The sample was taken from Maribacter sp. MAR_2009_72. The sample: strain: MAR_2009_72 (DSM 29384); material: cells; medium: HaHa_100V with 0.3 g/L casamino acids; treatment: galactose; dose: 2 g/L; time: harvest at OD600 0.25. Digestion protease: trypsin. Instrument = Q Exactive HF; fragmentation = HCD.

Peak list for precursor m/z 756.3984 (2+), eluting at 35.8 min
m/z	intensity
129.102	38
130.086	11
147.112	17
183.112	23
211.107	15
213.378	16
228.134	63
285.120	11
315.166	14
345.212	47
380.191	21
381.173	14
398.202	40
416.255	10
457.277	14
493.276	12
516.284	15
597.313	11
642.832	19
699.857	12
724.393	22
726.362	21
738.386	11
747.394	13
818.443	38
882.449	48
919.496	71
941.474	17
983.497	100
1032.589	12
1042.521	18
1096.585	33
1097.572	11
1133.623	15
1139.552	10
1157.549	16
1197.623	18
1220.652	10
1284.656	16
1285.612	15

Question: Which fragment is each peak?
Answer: 147.112 y1 +K, 597.313 y4 +M[+15.9949]FR, 726.362 y5 +E, 882.449 y7 +GV, 983.497 y8 +T, 1096.585 y9 +I, 1197.623 y10 +T, 1284.656 y11 +S, 642.832 y11++, 699.857 y12++ +N, 228.134 b2 +LN, 315.166 b3 +S, 129.102 y1-H2O, 130.086 y1-NH3, 919.496 y8-CH4SO, 1133.623 y10-CH4SO, 211.107 b2-NH3, 398.202 b4-H2O, 724.393 prec-CH4SO++, 747.394 prec-H2O++

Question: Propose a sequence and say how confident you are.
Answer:
1. LNSTITGVEM[+15.9949]FRK 99%

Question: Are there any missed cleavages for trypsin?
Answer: Missed cleavage count: 1; located after R12.

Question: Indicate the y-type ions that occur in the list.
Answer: y1, y4, y5, y7, y8, y9, y10, y11 and y12.

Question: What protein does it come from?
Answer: Elongation factor Tu (tuf, A0A1H4J9K4, Maribacter dokdonensis), residues 253 to 265.